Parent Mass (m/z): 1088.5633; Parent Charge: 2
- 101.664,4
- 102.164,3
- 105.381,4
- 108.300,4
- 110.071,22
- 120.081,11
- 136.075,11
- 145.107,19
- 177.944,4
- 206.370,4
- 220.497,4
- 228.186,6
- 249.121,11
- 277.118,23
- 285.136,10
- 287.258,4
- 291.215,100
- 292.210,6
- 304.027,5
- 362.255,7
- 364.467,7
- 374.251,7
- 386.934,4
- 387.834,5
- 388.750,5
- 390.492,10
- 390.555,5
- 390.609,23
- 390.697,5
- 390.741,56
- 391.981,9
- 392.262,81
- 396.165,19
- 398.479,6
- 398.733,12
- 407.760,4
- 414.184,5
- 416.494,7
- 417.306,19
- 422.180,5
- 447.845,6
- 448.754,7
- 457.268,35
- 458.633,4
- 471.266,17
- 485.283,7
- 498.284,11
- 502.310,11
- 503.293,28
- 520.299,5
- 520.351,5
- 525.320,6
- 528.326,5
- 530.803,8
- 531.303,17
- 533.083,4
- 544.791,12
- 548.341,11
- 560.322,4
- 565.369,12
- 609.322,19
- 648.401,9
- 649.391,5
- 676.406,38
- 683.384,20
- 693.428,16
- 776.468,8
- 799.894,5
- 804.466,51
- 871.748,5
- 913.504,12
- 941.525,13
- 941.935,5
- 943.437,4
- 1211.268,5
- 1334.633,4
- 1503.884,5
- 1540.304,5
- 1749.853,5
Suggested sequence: [iTRAQ4plex]-K[iTRAQ4plex]MQQHFEFEYQTK[iTRAQ4plex]
Estimated confidence: 0.99
Modified residues: an iTRAQ 4-plex tag on the N-terminus, an iTRAQ 4-plex tag on K1 and an iTRAQ 4-plex tag on K13
Elemental formula: C91[13C]9H150N23[15N]3O26S
Precursor error: -1.3 ppm
Explained intensity: 48%
Cleavages seen: 8 of 12
Organism: Homo sapiens
Precursor neutral mass: 2175.112 Da
Ion assignments:
110.071: imm(H)
120.081: imm(F)
136.075: imm(Y)
249.121: FE-CO internal
277.118: FE internal
285.136: HF internal
291.215: y1
374.251: y2-H2O
392.262: y2
417.306: b1
502.310: y3-H2O
503.293: y3-NH3
520.351: a2
609.322: b7²⁺
676.406: b3
683.384: y4
776.468: a4
804.466: b4
941.525: b5

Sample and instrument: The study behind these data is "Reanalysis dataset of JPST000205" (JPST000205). Sampled organism(s): Homo sapiens. Recorded for this sample: strain: HCT116; material: cells; health: colorectal cancer; itraq mix: metastatic clone (116, 117) vs non-metastatic parent clone (114, 115). Protein digestion was performed with trypsin. For these measurements the instrument was LTQ Orbitrap Velos.